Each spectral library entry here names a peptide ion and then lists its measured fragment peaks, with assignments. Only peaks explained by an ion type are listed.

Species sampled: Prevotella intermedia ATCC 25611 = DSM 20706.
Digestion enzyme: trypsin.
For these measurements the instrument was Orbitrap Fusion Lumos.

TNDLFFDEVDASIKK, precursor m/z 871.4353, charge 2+
120.081 0.398 immonium F
129.102 0.317 y1-H2O
147.113 0.107 y1
216.098 0.224 b2
286.140 0.177 internal-VDA
331.125 1.000 b3
373.172 0.265 internal-VDAS
444.214 0.170 b4
546.363 0.275 y5
1004.521 0.410 y9
1151.593 0.518 y10
1298.663 0.513 y11
Probability correct: 0.99